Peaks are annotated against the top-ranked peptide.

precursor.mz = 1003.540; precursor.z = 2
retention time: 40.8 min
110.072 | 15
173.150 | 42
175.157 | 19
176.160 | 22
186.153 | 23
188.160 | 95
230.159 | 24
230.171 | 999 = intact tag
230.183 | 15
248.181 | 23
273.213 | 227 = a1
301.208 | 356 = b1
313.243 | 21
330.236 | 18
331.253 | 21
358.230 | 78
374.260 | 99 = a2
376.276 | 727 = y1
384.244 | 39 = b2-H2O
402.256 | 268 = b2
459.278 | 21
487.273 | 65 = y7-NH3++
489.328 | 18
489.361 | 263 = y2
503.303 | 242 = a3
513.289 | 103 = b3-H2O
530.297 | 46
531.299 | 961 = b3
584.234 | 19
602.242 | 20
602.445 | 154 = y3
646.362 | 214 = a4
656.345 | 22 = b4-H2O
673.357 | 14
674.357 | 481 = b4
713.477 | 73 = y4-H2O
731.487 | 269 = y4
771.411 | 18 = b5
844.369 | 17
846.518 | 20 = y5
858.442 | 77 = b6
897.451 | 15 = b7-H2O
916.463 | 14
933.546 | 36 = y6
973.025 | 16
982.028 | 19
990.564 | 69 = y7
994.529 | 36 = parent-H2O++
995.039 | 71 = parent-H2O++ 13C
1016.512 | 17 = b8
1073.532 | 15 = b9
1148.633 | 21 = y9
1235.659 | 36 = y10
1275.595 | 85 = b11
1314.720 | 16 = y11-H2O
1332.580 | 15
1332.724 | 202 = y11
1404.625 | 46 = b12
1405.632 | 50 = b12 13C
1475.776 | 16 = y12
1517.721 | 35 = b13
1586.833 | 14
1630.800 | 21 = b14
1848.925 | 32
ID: (+229.16)-ATEE(+14.02)PSGTGSDELIK(+229.16)
Confidence: fairly high, 90%
Mods: a TMT 6/10/11-plex tag on the N-terminus, methylation on E4 and a TMT 6/10/11-plex tag on K15; Calculated mass: 2005.0621 Da; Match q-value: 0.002; Source protein: Caveolae-associated protein 1 (Cavin1, O54724); Location: 33-47; Taxon: Mus musculus; Order taken from the database: G7-T8

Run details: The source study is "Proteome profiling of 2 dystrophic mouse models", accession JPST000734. The sample material stems from Mus musculus. Experimental condition: strain: C57BL/6 background; material: tibialis anterior muscle; health: mixed: healthy and Duchenne muscular dystrophy models; multiplexed genotypes: wild type, mdx, mdx52 (3 mice each); fraction: IEF fraction 26. Digestion protease: trypsin. Note that the data were acquired on Q Exactive with HCD fragmentation.